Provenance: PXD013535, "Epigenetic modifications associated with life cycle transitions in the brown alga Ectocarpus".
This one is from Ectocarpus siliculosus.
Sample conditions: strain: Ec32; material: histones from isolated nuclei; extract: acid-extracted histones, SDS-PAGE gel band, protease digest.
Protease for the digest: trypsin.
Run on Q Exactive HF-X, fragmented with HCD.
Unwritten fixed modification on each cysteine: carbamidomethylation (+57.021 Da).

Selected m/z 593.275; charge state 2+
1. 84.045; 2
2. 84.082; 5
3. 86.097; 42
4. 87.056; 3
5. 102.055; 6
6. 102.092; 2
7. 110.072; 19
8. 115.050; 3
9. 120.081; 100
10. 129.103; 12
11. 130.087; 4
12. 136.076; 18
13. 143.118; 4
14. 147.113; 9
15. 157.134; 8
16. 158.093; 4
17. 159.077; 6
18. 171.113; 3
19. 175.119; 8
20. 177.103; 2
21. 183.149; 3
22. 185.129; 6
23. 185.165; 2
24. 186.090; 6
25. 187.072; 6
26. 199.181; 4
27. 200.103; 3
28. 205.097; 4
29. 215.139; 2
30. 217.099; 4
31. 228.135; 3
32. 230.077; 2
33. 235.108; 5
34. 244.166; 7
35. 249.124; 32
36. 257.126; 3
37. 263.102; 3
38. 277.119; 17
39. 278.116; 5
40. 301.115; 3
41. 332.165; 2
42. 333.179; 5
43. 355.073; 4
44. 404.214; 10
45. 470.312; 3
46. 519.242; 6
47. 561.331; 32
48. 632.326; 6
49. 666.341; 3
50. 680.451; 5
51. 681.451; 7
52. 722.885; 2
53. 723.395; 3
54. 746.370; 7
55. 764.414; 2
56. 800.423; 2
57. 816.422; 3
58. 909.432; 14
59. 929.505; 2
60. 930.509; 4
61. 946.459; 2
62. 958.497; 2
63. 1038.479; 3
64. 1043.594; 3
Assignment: FEYNLDAGEK
Reliability: confident, 99%
Theoretical neutral mass: 1184.5350 Da
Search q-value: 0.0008
Protein: EF2, translation elongation factor 2 (EF2, D7FZQ6)
Residues: 79-88
Taxon: Ectocarpus siliculosus
Neutral mass: 1184.535 Da
Termini: one end was not made by the enzyme
Identified fragments: imm(E-H2O) = 84.045; imm(K-NH3) = 84.082; imm(L/I) = 86.097; imm(N) = 87.056; imm(E) = 102.055; imm(F) = 120.081; y1-H2O = 129.103; y1-NH3 = 130.087; imm(Y) = 136.076; y1 = 147.113; internal DA-CO = 159.077; internal DA = 187.072; internal NL = 228.135; a2 = 249.124; b2 = 277.119; internal YN = 278.116; y3 = 333.179; y4 = 404.214; y5 = 519.242; y6 = 632.326; y7 = 746.370; y8 = 909.432; y9 = 1038.479